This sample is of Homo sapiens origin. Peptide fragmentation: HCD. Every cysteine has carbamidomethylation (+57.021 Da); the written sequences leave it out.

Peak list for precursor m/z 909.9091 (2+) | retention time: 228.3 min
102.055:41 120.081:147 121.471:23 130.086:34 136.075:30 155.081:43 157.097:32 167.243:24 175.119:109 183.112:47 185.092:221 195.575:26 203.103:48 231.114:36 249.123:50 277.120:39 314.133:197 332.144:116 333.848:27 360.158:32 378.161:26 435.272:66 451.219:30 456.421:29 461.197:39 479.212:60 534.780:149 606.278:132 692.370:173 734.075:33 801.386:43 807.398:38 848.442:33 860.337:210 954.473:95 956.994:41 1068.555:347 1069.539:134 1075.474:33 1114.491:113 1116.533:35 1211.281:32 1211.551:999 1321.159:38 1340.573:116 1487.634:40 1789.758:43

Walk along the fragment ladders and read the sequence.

For the precursor at m/z 909.9091 in charge state 2+, the neutral mass is 1817.804 Da.

y series, read from the C-terminus, starting from water plus a proton (19.018):
y1 175.119: +156.101 = R
y3 435.272: +260.153 = a gap that fits F + L/I (order open)
y ion 692.370: +257.098 = a gap that fits A + W, or C(+57.02) + P, or E + Q (order open)
y ion 807.398: +115.028 = D
y ion 954.473: +147.075 = F
y ion 1114.491: +160.018 = C(+57.02)
y ion 1211.551: +97.060 = P
From the last y ion to the intact peptide (MH+): 607.26 = an unresolved gap

Stepping through the b ions from the N-terminus, beginning from a proton (1.007):
b2 203.103: +202.096 = a gap that fits A + M, or T + T (order open)
b3 332.144: +129.041 = E
b4 479.212: +147.068 = F

Between the cleavages of b 479.212 and y 1211.551, by the precursor mass: 129.06 = E

Combined: <202.096>EFEPCFD<257.098><260.153>R. These steps give only the mass of each gap.

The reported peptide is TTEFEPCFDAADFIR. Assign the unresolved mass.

202.096 Da is TT, whose residues add up to 202.095.
257.098 Da is AAD, whose residues add up to 257.101.
260.153 Da is FI, whose residues add up to 260.152.
The whole peptide comes to 1817.793 Da, against 1817.804 measured.

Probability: 99%
Ions assigned: 102.055 (E immonium) | 120.081 (F immonium) | 175.119 (y1) | 185.092 (b2-H2O) | 203.103 (b2) | 249.123 (int. EF-CO) | 277.120 (int. EF) | 314.133 (b3-H2O) | 332.144 (b3) | 435.272 (y3) | 451.219 (a4) | 461.197 (b4-H2O) | 479.212 (b4) | 606.278 (y10^2) | 692.370 (y6) | 807.398 (y7) | 954.473 (y8) | 1114.491 (y9) | 1211.551 (y10)